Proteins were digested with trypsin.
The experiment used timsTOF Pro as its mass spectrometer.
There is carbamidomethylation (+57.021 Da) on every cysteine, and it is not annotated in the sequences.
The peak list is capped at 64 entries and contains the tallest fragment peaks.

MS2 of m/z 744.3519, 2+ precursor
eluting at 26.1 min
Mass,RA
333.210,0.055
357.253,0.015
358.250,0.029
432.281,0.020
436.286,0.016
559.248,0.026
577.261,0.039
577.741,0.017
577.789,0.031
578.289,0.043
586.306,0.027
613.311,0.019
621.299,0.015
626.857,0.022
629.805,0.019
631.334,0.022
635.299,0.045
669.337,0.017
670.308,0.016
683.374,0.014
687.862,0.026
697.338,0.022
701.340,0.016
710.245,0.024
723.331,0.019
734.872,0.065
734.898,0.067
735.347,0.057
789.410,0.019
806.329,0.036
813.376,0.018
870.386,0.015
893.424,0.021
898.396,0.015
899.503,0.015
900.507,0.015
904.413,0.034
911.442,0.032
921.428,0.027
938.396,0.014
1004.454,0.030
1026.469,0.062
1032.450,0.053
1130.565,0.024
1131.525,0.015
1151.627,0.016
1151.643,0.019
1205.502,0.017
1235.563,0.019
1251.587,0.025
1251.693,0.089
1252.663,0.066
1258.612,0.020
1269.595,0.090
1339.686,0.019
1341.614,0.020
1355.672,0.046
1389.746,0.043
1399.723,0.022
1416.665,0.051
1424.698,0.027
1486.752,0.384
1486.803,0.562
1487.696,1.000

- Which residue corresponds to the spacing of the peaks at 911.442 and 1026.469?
  Gap of 115.027 observed, consistent with residue mass 115.027 for aspartate (D).

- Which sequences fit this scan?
  #1 AFDKDNDSYVSVK, secure

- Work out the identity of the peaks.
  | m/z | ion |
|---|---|
| 333.21 | y3 |
| 432.28 | y4 |
| 911.44 | y8 |
| 1026.47 | y9 |
| 577.79 | y10++ |
| 1269.60 | y11 |
| 635.30 | y11++ |
| 1416.67 | y12 |
| 577.26 | b5 |
| 806.33 | b7 |
| 1341.61 | b12 |
| 893.42 | y8-H2O |
| 1251.59 | y11-H2O |
| 559.25 | b5-H2O |
| 735.35 | prec-H2O++ |
| 1487.70 | prec |
| 578.29 | y10++ isotope |

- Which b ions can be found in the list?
  b5, b7 and b12.

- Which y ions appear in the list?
  y3, y4, y8, y9, y10, y11 and y12.

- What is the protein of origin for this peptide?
  EF-hand domain-containing protein (efcab1, A0A8C7PFL8, Oncorhynchus mykiss), residues 81 to 93 (not unique: other genes encoding it, 4).